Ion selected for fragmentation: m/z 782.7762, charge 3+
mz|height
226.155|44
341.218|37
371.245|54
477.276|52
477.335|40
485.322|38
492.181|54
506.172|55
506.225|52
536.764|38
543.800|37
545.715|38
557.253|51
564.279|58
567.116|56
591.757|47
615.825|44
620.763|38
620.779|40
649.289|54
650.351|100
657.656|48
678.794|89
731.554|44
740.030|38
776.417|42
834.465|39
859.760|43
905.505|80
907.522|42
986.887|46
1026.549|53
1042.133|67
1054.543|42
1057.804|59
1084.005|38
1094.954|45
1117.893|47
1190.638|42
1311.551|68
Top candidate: (+57.02)-SVKPQILSVFGDIALAIGGEFK
Confidence: doubtful
Alternative assignments: none close
Fragment assignments: 650.351: y6+, 905.505: y9+, 1190.638: y12+, 834.465: y8+

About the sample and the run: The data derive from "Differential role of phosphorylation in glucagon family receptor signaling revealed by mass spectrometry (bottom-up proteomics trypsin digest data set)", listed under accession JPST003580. Species of origin: Homo sapiens. Conditions of this sample: strain: FreeStyle 293-F; material: cells; treatment: glucagon (1-29); dose: 1 µM; time: 10 min. The digest was prepared with trypsin.